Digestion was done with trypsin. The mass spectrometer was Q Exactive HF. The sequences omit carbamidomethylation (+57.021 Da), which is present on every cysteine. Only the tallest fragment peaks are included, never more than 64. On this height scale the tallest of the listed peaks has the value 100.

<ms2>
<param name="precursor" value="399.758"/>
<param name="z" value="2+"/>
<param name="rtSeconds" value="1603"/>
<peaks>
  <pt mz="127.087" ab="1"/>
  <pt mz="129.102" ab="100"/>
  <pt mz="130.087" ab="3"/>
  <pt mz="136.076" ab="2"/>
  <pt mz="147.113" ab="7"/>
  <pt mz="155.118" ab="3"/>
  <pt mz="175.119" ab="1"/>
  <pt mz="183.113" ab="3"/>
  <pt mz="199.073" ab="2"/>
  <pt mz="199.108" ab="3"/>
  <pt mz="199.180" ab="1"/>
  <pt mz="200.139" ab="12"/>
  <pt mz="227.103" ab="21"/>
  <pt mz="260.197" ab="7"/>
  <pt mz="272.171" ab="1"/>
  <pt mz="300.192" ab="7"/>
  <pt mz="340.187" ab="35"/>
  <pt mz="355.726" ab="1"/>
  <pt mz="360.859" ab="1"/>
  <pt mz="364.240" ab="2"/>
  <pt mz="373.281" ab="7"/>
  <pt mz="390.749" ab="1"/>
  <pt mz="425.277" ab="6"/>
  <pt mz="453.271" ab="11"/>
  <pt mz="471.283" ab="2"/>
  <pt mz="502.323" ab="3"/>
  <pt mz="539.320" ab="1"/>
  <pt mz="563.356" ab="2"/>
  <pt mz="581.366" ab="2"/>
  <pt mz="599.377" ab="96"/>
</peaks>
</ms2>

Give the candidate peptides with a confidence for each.
AKPEIIK (prob. 99%)

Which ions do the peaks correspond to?
129.102 -> y1-H2O, 599.377 -> y5, 340.187 -> PEI internal, 227.103 -> PE internal, 200.139 -> b2, 453.271 -> PEII internal, 373.281 -> y3, 260.197 -> y2, 147.113 -> y1, 300.192 -> y5²⁺, 130.087 -> y1-NH3, 183.113 -> b2-NH3, 199.108 -> PE-CO internal, 502.323 -> y4, 364.240 -> y6²⁺, 581.366 -> y5-H2O, 355.726 -> y6-NH3²⁺, 539.320 -> b5, 390.749 -> p-H2O²⁺

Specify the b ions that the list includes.
b2 and b5.